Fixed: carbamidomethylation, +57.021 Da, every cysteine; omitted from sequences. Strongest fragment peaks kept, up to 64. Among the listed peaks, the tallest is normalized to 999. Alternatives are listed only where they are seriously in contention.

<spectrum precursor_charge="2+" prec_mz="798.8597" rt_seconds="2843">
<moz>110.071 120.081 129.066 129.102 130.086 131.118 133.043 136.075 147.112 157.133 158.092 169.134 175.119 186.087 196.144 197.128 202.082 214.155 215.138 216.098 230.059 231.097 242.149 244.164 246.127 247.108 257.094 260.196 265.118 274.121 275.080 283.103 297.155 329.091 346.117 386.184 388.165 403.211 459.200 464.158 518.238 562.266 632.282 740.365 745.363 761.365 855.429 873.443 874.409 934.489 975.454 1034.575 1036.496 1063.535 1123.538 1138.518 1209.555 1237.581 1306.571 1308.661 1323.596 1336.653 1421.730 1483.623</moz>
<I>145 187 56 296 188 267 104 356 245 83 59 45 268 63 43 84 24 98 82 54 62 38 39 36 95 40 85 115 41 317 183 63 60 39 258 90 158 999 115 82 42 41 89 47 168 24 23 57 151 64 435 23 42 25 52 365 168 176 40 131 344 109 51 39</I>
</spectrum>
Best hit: ICNAYTELNDPMR
Est. probability: 0.99
Modifications: only the fixed ones; Molecular formula: C66H105N19O23S2; Calculated monoisotopic mass: 1595.7072 Da; Mass error: -1.5 ppm; Explained intensity: 60%; Bond coverage: 11 of 12; From protein: Lysine--tRNA ligase (KARS1, Q15046); Location: 495-507; Protein's organism: Homo sapiens; Measured neutral mass: 1595.705 Da; Stretches of unproven order: P11-M12
Peak labels: 133.04: imm(C(cam)) | 136.08: imm(Y) | 158.09: y1-NH3 | 175.12: y1 | 186.09: int. NA | 231.10: int. TE | 246.13: a2 | 247.11: int. YT-H2O | 265.12: int. YT | 274.12: b2 | 275.08: int. CN | 346.12: int. CNA | 386.18: y3-NH3 | 388.17: b3 | 403.21: y3 | 459.20: b4 | 518.24: y4 | 632.28: y5 | 745.36: y6 | 874.41: y7 | 975.45: y8 | 1138.52: y9 | 1209.56: y10 | 1306.57: y11-NH3 | 1323.60: y11 | 1483.62: y12

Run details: The sample comes from Homo sapiens. The sample: clinical group: rheumatoid arthritis; material: CD8+ T cells; treatment: tocilizumab; time: 4 months; method: LC-MS/MS Q Exactive. Fragmentation was done with HCD.